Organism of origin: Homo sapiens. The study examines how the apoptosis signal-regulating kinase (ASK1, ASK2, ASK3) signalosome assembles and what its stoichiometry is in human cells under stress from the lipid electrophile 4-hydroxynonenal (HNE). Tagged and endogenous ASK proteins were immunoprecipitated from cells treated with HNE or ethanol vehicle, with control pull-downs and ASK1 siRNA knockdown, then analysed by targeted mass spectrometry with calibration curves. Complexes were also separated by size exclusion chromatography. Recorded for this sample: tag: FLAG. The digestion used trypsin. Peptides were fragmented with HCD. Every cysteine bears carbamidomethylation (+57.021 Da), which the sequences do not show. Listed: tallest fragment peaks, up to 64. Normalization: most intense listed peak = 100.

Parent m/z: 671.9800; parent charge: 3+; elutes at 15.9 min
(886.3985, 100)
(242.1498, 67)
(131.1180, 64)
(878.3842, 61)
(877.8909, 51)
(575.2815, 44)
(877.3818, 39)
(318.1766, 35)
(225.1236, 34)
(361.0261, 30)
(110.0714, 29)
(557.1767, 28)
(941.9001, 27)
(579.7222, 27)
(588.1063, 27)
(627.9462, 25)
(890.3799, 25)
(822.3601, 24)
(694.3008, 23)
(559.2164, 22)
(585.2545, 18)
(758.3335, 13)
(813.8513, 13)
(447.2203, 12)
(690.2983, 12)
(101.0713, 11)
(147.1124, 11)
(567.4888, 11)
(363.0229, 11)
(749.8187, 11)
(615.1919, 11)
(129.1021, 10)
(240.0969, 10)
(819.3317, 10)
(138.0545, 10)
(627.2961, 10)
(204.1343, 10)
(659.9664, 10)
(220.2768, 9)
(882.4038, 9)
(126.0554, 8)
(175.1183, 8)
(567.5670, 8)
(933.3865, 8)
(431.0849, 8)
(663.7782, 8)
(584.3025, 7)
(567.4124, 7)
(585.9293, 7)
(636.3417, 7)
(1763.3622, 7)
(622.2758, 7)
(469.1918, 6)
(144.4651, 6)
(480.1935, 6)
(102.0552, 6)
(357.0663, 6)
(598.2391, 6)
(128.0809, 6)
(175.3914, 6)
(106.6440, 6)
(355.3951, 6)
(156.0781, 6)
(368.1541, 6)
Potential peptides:
#1 LQQQQRPEDAEDGAEGGGK as its M+1 isotope - probable, 90%
Formula: C80H129N27O34
Calculated mass: 2011.9195 Da
Bonds covered: 12 of 18
From protein: RNA cytosine C(5)-methyltransferase NSUN2 (NSUN2, Q08J23)
Location: 10-28
Taxon: Homo sapiens
Order not shown by the fragments: L1-Q2, R6-D9, G13-A14
Identified fragments:
(886.3985, 100) [y17^2+]
(242.1498, 67) [b2]
(131.1180, 64) [n/a]
(878.3842, 61) [n/a]
(877.8909, 51) [y17-NH3^2+]
(575.2815, 44) [y7]
(877.3818, 39) [y17-H2O^2+]
(318.1766, 35) [y4]
(225.1236, 34) [b2-NH3]
(361.0261, 30) [n/a]
(110.0714, 29) [n/a]
(557.1767, 28) [n/a]
(941.9001, 27) [y18-NH3^2+]
(579.7222, 27) [n/a]
(588.1063, 27) [n/a]
(627.9462, 25) [n/a]
(890.3799, 25) [y10]
(822.3601, 24) [y16^2+]
(694.3008, 23) [y14^2+]
(559.2164, 22) [y12-NH3^2+]
(585.2545, 18) [n/a]
(758.3335, 13) [y15^2+]
(813.8513, 13) [y16-NH3^2+]
(447.2203, 12) [y5]
(690.2983, 12) [y8]
(101.0713, 11) [imm(Q)]
(147.1124, 11) [y1]
(567.4888, 11) [n/a]
(363.0229, 11) [n/a]
(749.8187, 11) [y15-NH3^2+]
(615.1919, 11) [n/a]
(129.1021, 10) [y1-H2O]
(240.0969, 10) [n/a]
(819.3317, 10) [y9]
(138.0545, 10) [n/a]
(627.2961, 10) [n/a]
(204.1343, 10) [y2]
(659.9664, 10) [n/a]
(220.2768, 9) [n/a]
(882.4038, 9) [n/a]
(126.0554, 8) [n/a]
(175.1183, 8) [n/a]
(567.5670, 8) [n/a]
(933.3865, 8) [n/a]
(431.0849, 8) [n/a]
(663.7782, 8) [n/a]
(584.3025, 7) [n/a]
(567.4124, 7) [n/a]
(585.9293, 7) [n/a]
(636.3417, 7) [n/a]
(1763.3622, 7) [n/a]
(622.2758, 7) [n/a]
(469.1918, 6) [n/a]
(144.4651, 6) [n/a]
(480.1935, 6) [n/a]
(102.0552, 6) [imm(E)]
(357.0663, 6) [n/a]
(598.2391, 6) [n/a]
(128.0809, 6) [n/a]
(175.3914, 6) [n/a]
(106.6440, 6) [n/a]
(355.3951, 6) [n/a]
(156.0781, 6) [n/a]
(368.1541, 6) [n/a]